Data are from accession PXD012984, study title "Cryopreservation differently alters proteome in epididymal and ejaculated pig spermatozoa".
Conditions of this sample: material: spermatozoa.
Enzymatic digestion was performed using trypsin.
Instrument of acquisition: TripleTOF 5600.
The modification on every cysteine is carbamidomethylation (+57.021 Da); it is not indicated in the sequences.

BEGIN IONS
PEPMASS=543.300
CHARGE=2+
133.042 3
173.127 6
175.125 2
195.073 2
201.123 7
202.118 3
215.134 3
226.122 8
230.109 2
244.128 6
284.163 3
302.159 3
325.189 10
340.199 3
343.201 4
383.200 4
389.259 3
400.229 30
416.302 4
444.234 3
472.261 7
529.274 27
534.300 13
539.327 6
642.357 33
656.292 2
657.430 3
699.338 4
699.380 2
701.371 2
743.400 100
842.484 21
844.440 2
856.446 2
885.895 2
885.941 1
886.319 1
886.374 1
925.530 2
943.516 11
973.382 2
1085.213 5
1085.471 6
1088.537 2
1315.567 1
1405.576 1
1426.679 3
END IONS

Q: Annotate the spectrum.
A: 400.229 (y4), 529.274 (y5), 642.357 (y6), 743.400 (y7), 842.484 (y8), 943.516 (y9), 472.261 (y9^2+), 244.128 (b3), 343.201 (b4), 383.200 (y4-17), 226.122 (b3-18), 325.189 (b4-18), 534.300 (p-18^2+), 173.127 (internal TV-28), 201.123 (internal TV)

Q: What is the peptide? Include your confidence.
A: {"AATVTLEPAGR": "99%"}

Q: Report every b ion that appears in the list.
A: b3 and b4.

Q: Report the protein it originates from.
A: Acyl-coenzyme A thioesterase 4-like (LOC110255332, A0A8D1Q139), residues 45 to 55; it is shared, with other genes numbering 20.

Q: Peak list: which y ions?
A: y4, y5, y6, y7, y8 and y9.